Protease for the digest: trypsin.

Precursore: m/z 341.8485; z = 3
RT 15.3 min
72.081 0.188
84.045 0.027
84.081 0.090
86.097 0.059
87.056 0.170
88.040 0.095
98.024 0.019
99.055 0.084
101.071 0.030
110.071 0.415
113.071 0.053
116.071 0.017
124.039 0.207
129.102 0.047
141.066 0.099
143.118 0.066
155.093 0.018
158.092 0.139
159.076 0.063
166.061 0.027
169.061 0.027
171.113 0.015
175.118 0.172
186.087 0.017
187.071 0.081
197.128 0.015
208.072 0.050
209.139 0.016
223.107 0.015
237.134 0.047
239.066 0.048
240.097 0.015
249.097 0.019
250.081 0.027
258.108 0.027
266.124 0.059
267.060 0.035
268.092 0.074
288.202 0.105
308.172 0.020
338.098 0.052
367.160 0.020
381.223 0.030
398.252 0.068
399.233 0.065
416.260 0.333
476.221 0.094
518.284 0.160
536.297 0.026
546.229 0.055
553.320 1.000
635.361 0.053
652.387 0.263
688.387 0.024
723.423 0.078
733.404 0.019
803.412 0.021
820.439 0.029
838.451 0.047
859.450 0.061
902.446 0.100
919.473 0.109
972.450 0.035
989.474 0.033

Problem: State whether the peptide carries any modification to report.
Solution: Negative.

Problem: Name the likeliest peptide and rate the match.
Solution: NADAVHQIR - confident

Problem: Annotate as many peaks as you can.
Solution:
y1 175.12
y2 288.20
y3 416.26
y4 553.32
y5 652.39
y6 723.42
y7 838.45
b2 186.09
y3-H2O 398.25
y3-NH3 399.23
y4-NH3 536.30
y5-NH3 635.36
y7-H2O 820.44
b2-NH3 169.06
a1 87.06
a2 158.09
int AV-CO 143.12
int AD-CO 159.08
int AV 171.11
int AD 187.07
int VH-CO 209.14
int VH 237.13
int ADA 258.11
int HQ 266.12
int AVH 308.17
imm V 72.08
imm Q-NH3 84.05
imm L/I 86.10
imm D 88.04
imm Q 101.07
imm H 110.07

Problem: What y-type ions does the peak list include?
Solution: y1, y2, y3, y4, y5, y6 and y7.

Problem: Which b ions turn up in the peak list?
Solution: b2.

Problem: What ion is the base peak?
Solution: The ion y4 accounts for m/z 553.320: the last 4 residues (HQIR), charge 1+.